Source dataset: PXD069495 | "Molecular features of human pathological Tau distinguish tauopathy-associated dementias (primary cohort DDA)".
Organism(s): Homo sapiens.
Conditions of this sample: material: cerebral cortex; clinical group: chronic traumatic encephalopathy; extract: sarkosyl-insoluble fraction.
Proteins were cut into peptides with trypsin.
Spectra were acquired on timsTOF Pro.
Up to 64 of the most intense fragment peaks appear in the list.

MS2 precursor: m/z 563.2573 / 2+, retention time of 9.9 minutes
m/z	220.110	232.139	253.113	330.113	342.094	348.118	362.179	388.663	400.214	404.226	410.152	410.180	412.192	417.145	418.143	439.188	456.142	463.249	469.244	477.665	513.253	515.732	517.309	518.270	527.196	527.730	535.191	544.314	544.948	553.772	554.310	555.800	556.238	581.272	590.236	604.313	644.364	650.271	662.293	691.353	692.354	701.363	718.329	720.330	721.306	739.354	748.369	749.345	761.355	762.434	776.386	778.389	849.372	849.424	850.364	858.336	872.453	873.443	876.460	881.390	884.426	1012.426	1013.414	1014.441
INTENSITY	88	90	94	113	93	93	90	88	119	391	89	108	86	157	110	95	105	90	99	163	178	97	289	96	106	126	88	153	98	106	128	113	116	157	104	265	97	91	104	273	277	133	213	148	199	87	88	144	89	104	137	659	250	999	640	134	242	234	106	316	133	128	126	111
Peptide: EM[+15.9949]ASC[+71.0371]ITQR (0.99)
Molecular formula: C43H76N14O17S2; Calculated mass: 1124.4954 Da; Precursor error: +4.1 ppm; Explained intensity: 28%; Protein: Pre-rRNA-processing protein TSR2 homolog (TSR2, Q969E8); Location: 110-118; Taxon: Homo sapiens; Observed mass: 1124.500 Da; Order not shown by the fragments: E1-M2, T7-R9
Fragment matches: y3 404.226, y4 517.309, y5 691.353, y6 778.389, y7 849.424, b3 348.118, y6-NH3 761.355, b3-H2O 330.113, b4-H2O 417.145